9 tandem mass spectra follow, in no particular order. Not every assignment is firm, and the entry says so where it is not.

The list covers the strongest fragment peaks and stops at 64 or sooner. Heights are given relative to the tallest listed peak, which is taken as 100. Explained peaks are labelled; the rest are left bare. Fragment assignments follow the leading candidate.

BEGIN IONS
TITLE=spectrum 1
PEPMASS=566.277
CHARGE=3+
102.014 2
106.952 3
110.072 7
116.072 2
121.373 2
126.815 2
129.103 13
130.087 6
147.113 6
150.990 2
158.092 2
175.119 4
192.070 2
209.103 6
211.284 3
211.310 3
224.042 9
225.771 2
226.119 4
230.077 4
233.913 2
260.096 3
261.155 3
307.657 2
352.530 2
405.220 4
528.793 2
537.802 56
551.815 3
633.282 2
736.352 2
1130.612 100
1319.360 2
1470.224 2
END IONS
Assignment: no reliable match
Precursor neutral mass: 1695.809 Da

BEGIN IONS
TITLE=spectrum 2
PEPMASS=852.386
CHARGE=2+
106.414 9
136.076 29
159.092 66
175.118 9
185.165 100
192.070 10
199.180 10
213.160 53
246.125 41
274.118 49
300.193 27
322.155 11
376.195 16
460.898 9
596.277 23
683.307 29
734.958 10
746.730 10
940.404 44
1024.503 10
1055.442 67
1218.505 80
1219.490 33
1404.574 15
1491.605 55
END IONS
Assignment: none found
Precursor neutral mass: 1702.757 Da

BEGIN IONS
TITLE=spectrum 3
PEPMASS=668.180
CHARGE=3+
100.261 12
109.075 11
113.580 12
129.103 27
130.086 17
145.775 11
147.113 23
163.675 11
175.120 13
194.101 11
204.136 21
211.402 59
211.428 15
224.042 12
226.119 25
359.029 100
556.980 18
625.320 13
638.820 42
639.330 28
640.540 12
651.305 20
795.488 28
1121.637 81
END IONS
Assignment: none found
Precursor neutral mass: 2001.518 Da

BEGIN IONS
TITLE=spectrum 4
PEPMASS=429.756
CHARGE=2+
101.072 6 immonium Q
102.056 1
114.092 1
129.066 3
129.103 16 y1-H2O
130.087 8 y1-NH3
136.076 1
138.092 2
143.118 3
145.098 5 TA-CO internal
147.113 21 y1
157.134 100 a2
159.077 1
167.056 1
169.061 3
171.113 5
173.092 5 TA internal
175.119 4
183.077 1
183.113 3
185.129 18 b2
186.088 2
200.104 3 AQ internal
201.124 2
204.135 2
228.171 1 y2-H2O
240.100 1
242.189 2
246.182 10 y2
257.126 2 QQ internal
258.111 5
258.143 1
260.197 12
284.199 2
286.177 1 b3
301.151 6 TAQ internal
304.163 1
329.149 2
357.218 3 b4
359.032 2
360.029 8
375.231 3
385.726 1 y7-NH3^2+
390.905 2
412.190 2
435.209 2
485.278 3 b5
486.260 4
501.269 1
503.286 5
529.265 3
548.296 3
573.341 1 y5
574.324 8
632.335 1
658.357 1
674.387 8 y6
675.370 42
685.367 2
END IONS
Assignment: AITAQQVK
Confidence: 80%
Precursor neutral mass: 857.497 Da

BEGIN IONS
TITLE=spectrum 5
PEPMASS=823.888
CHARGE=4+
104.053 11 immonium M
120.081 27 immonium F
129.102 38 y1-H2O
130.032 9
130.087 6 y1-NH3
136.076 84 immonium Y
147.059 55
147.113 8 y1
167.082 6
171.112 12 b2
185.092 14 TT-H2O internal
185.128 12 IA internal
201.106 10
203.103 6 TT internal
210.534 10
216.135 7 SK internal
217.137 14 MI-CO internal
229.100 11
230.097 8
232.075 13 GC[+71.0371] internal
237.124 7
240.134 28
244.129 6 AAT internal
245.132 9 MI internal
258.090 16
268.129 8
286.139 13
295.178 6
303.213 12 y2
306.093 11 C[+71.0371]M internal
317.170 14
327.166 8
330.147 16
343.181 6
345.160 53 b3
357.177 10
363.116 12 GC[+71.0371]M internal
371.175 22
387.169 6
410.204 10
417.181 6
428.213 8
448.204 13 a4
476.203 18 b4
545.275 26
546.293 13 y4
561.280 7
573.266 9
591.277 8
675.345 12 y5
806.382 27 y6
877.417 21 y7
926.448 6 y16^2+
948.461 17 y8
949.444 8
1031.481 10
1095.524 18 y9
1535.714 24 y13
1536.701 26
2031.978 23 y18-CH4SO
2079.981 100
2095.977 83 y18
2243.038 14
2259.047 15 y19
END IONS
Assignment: IGC[+71.0371]MIAATTTYPM[+15.9949]TSKPEDVFAAMENERK
Confidence: 75%
Lower-ranked matches: IGC[+71.0371]M[+15.9949]IAATTTYPMTSKPEDVFAAMENERK (15%)
Source protein: Aryl-phospho-beta-D-glucosidase BglH (bglH, P40740); Protein's organism: Bacillus subtilis; Precursor neutral mass: 3291.523 Da

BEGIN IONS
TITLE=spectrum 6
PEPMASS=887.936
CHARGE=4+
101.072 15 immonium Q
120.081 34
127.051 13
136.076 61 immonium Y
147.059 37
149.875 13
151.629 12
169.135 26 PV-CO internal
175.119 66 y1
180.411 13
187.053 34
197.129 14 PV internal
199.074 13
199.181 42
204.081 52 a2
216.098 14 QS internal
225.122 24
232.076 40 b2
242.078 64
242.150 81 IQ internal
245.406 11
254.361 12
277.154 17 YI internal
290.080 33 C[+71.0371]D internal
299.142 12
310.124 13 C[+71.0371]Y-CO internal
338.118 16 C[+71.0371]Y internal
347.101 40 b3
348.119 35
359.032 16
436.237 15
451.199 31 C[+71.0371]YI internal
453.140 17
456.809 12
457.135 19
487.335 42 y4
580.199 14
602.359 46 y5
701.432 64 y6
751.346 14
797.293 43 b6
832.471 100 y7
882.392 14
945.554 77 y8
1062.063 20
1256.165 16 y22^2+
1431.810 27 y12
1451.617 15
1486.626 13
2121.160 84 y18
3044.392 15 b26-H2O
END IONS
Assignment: GC[+71.0371]DC[+71.0371]YIIQSTSDPVNEHIMELLIMVDALKR
Confidence: 90%
Source protein: Ribose-phosphate pyrophosphokinase (prs, P14193); Protein's organism: Bacillus subtilis; Precursor neutral mass: 3547.715 Da

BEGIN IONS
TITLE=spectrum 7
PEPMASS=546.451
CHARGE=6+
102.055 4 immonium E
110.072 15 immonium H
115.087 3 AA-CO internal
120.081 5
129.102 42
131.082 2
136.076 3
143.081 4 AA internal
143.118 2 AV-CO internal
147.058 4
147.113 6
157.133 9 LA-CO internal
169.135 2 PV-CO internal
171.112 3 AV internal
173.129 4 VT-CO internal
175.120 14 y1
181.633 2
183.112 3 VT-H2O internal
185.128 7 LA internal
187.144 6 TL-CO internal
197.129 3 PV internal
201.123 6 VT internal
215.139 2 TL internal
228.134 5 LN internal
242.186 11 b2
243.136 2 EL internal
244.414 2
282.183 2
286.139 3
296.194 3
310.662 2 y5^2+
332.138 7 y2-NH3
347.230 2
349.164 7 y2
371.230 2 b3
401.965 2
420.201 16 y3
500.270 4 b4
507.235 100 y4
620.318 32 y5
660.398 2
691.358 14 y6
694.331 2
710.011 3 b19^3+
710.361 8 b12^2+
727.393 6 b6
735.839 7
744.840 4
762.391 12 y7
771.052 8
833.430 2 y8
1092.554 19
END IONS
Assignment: LKEELNIPVMHDDQHGTAVVTLAAAISAC[+71.0371]R
Confidence: 90%
Source protein: NAD-dependent malic enzyme 1 (mleA, P54572); Protein's organism: Bacillus subtilis; Precursor neutral mass: 3272.662 Da

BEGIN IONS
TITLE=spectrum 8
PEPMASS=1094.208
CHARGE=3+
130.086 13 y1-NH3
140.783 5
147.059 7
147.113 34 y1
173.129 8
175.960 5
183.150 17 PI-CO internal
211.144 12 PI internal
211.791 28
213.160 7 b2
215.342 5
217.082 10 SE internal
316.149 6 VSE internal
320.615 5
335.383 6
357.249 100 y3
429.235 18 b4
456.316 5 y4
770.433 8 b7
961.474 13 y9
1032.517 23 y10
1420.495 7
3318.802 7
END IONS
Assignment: LVSEVLESNGSTSQASIC[+71.0371]ASTLAMMDAGVPIK
Confidence: 90%
Source protein: Polyribonucleotide nucleotidyltransferase (pnp, P50849); Protein's organism: Bacillus subtilis; Precursor neutral mass: 3279.602 Da

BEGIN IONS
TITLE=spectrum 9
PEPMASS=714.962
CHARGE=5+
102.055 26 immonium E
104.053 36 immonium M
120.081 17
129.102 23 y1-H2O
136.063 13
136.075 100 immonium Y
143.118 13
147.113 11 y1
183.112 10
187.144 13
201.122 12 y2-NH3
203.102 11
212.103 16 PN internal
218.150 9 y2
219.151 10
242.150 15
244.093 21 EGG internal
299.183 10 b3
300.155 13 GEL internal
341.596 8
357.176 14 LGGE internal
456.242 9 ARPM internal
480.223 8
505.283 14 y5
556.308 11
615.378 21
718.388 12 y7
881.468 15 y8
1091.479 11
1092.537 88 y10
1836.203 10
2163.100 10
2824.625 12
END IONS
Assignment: AARPMMTEGGSIVTLTYLGGELVMPNYNVMGVAK
Confidence: 60%
Precursor neutral mass: 3569.774 Da

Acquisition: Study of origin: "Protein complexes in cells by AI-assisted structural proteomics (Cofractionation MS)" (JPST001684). The sample was taken from Bacillus subtilis subsp. subtilis str. 168. For digestion, trypsin was used. The data come from Q Exactive.